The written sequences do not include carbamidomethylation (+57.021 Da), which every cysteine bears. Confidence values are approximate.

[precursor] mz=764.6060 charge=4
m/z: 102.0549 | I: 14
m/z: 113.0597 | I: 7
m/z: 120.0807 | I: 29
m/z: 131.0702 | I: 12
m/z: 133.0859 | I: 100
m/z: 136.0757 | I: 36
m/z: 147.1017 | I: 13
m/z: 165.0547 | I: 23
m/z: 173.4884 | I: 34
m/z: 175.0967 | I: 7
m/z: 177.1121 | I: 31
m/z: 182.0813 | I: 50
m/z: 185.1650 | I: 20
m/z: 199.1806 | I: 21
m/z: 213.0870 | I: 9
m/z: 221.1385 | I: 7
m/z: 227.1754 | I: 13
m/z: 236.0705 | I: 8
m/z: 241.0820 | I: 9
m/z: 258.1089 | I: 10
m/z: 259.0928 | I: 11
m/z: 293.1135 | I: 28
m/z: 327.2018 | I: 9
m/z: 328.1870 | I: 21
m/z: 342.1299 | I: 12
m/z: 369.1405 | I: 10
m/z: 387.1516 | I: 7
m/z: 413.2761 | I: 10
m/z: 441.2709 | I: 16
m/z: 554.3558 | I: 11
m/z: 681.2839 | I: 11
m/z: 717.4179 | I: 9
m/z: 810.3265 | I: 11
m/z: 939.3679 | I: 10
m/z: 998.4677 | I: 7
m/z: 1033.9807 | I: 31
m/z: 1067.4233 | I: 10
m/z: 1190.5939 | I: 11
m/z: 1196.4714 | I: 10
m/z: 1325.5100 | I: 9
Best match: IVDILYATDEGFVIPDEGGPQEEQEEY [60%]
Observed mass: 3054.395 Da
Identified fragments:
102.0549 imm(E)
120.0807 imm(F)
136.0757 imm(Y)
182.0813 y1
185.1650 a2
293.1135 y2-H2O
328.1870 b3
342.1299 int(PDE)
369.1405 int(QEE-H2O)
387.1516 int(QEE)
413.2761 a4
441.2709 b4
554.3558 b5
717.4179 b6
1190.5939 b11

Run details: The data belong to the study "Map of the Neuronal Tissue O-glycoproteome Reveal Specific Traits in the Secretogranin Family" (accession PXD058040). The sample was prepared from Homo sapiens. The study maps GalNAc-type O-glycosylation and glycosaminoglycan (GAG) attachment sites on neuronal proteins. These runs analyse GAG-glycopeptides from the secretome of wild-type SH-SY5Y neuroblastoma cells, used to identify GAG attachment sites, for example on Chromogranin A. Proteins were subjected to digestion with trypsin. MS instrument: Orbitrap Fusion | fragmentation: HCD.